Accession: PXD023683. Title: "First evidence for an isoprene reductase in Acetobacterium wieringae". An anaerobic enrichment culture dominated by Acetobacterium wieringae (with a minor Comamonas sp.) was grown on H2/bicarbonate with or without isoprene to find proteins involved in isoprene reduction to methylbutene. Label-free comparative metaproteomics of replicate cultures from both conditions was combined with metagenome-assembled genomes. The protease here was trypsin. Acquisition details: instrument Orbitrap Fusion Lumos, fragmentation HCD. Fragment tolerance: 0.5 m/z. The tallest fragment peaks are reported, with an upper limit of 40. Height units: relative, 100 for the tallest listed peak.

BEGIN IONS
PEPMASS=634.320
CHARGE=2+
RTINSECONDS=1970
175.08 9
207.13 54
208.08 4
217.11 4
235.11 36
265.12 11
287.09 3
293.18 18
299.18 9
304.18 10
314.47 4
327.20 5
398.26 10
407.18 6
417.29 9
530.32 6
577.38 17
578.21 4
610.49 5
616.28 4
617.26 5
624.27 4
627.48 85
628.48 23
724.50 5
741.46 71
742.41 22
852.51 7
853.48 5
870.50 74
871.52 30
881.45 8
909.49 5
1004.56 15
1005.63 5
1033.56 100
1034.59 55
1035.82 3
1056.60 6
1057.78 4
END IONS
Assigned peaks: 1033.56 [y8], 627.48 [y5], 870.50 [y7], 741.46 [y6], 1034.59 [y8 13C], 207.13 [a2], 235.11 [b2], 871.52 [y7 13C], 628.48 [y5 13C], 742.41 [y6 13C], 304.18 [y2], 398.26 [b3], 417.29 [y3], 175.08 [y1], 852.51 [y7-H2O], 530.32 [y4], 610.49 [y5-NH3], 724.50 [y6-NH3], 217.11 [b2-H2O], 624.27 [b5-NH3], 287.09 [y2-NH3]
Likeliest peptide: AYYENPLIER
Probability correct: 99%
Theoretical neutral mass: 1266.6245 Da
Order not fixed by the main ion series: A1-Y2